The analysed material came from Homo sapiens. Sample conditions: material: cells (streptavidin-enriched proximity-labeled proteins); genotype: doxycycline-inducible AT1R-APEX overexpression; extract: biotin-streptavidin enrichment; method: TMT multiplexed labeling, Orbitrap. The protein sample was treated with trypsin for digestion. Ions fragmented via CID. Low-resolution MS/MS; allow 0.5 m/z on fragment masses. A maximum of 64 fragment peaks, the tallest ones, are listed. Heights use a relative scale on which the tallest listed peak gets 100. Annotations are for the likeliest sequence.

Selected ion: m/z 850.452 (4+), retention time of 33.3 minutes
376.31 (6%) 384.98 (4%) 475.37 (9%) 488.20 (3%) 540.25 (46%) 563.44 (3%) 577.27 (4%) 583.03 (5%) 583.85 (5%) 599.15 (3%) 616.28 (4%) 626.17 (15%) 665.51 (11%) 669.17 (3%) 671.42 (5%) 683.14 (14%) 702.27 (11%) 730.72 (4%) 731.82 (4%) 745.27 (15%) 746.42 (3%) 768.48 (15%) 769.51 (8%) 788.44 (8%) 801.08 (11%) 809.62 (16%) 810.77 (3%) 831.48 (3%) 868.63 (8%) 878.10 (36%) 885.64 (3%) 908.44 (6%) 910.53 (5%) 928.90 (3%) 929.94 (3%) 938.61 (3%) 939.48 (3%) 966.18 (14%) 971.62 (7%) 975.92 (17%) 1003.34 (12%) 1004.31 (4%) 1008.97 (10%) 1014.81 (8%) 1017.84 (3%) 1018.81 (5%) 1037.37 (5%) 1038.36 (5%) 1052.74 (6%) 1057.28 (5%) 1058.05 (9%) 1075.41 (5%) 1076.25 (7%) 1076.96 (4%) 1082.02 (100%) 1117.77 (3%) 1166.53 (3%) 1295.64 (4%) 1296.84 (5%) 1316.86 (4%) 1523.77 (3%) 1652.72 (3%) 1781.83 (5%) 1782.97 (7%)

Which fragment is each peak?
376.31: y1; 384.98: y5++; 475.37: y2; 488.20: b2; 540.25: y11+++; 563.44: y6++; 616.28: b3; 626.17: y13+++; 671.42: y4; 683.14: y9++; 702.27: y15+++; 745.27: b4; 746.42: b4 13C; 768.48: y5; 769.51: y5 13C; 788.44: y17+++; 809.62: y11++; 878.10: b18+++; 885.64: y19+++; 908.44: b5; 938.61: y13++; 975.92: b21+++; 1003.34: y14++; 1008.97: b14-H2O++ or b22+++; 1037.37: b6; 1052.74: y15++; 1166.53: b7; 1295.64: b8; 1523.77: b10; 1652.72: b11; 1781.83: b12; 1782.97: b12 13C

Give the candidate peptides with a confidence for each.
(tmt)-EEQEYEEEVEEEPRPAAK(tmt)PPVVK(tmt) 99%

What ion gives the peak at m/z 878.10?
The peak at m/z 878.10 is the ion b18+++, which here means the first 18 residues (EEQEYEEEVEEEPRPAAK), charge 3+.

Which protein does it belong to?
Isoform 4 of Band 4.1-like protein 2 (EPB41L2, O43491-4), residues 699 to 721.

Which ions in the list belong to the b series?
b2, b3, b4, b5, b6, b7, b8, b10, b11, b12, b18 and b21.

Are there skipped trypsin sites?
No missed cleavages.